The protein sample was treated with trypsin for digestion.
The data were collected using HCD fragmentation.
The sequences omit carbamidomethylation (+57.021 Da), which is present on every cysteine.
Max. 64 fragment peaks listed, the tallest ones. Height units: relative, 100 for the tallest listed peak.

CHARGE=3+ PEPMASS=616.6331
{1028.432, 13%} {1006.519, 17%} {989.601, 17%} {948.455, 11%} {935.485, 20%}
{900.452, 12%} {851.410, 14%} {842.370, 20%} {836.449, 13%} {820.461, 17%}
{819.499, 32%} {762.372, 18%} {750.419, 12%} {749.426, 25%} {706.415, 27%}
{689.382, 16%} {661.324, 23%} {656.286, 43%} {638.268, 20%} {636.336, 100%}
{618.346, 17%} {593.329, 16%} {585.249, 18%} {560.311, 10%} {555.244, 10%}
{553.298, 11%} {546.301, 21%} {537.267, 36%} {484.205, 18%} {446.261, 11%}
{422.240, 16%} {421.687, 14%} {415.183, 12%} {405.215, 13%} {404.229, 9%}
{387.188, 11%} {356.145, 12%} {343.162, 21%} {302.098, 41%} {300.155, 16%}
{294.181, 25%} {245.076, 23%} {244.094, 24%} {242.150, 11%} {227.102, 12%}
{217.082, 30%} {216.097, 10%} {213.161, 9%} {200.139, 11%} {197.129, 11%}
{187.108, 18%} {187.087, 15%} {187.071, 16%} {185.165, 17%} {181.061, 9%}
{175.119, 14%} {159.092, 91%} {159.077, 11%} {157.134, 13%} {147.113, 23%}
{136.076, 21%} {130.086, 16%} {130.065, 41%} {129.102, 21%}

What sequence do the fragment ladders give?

Neutral mass 1846.877 Da (precursor m/z 616.6331, 3+).

y series from the C-terminal end, starting value H2O + H+ (19.018):
y1 147.113: +128.095 = K
y2 294.181: +147.068 = F
y3 422.240: +128.059 = Q
y4 537.267: +115.027 = D
y5 636.336: +99.069 = V
y6 749.426: +113.090 = L/I
y7 820.461: +71.035 = A
y8 935.485: +115.024 = D
y9 1006.519: +71.034 = A
Last y ion to whole peptide (MH+): 841.37 = a stretch that the mass alone does not identify

The b-ion series, read from the N-terminus, with a start of 1.007 (one proton):
b? 585.249: +584.242 = a stretch that the mass alone does not identify
b? 656.286: +71.037 = A
b? 842.370: +186.084 = W
b? 1028.432: +186.062 = a gap consistent with W, or A + D, or E + G

Partial sequence: <584.242>AWADALVDQFK. I and L are not distinguished.

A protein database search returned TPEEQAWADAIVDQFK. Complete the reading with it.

- TPEEQ: calculated 584.244, observed 584.242
The whole peptide comes to 1846.874 Da, against 1846.877 measured.

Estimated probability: 99%
Peak labels: y5 at 636.336, immonium W at 159.092, b6 at 656.286, y4 at 537.267, y2 at 294.181, y6 at 749.426, DQ internal at 244.094, y1 at 147.113, y1-H2O at 129.102, VDQ internal at 343.162, y8 at 935.485, b7 at 842.370, b5 at 585.249, PEEQ internal at 484.205, y9 at 1006.519, y7 at 820.461, IV-CO internal at 185.165, AD internal at 187.071, y1-NH3 at 130.086, a3 at 300.155, y3 at 422.240, b9 at 1028.432, y3-NH3 at 405.215, PEE internal at 356.145, PE internal at 227.102, AD-CO internal at 159.077, DQ-CO internal at 216.097, PEEQA internal at 555.244, y3-H2O at 404.229, IV internal at 213.161